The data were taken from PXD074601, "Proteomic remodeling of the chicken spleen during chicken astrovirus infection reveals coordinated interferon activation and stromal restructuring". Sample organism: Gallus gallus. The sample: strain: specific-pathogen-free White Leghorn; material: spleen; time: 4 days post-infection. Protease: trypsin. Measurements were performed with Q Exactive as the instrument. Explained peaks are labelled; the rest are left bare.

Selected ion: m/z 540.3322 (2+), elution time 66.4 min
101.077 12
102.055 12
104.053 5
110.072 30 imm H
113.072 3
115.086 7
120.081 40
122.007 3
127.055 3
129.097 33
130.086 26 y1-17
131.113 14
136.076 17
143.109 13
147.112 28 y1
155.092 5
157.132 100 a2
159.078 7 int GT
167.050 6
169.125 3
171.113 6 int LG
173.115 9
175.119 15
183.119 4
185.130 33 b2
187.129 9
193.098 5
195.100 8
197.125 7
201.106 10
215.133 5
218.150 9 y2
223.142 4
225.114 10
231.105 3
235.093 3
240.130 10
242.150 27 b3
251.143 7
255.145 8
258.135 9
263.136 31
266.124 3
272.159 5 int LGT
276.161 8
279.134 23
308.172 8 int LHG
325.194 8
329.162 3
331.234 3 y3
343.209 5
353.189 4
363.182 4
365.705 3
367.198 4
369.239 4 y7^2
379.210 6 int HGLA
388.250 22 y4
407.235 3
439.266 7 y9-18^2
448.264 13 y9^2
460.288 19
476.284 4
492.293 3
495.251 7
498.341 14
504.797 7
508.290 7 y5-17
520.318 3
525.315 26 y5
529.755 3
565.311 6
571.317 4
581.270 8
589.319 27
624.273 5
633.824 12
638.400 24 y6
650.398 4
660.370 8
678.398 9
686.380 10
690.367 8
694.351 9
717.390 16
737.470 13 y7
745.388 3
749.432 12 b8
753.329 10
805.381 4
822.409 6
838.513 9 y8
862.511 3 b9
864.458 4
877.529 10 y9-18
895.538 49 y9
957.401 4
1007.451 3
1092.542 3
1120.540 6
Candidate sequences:
1. ALGTVLHGLAK [almost certain]
Mods: none; Chemical formula: C49H86N14O13; Monoisotopic mass: 1078.6499 Da; Precursor mass error: -0.0 ppm; Matched intensity: 44%; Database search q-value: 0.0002; Protein match: D-3-phosphoglycerate dehydrogenase (PHGDH, A0A8V0YKA3); Position in protein: 338-348; Species: Gallus gallus